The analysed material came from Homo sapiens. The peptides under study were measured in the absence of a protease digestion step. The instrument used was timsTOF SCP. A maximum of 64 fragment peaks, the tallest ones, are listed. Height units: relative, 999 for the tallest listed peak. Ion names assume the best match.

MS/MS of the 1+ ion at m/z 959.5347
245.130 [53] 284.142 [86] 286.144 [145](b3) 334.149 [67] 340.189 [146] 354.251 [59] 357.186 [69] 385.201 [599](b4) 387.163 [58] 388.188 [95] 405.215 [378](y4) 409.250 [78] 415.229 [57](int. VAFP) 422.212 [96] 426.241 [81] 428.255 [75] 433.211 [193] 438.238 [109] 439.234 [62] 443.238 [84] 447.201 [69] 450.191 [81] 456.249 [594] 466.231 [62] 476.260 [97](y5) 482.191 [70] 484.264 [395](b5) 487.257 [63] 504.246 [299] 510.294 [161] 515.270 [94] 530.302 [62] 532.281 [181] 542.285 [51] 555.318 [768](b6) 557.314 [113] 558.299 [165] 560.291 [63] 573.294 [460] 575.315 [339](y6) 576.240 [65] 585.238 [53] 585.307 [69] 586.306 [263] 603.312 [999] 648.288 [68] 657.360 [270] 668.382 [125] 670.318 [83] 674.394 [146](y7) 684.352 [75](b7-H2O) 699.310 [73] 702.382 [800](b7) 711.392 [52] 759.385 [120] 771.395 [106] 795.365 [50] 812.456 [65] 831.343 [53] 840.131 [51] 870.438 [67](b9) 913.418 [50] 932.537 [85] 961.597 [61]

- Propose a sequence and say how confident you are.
  GEVVVAFPAA
Confidence: very high, 99%

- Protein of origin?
  Myocardin-related transcription factor A (MRTFA, Q969V6), residues 404 to 413.

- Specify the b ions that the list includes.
  b3, b4, b5, b6, b7 and b9.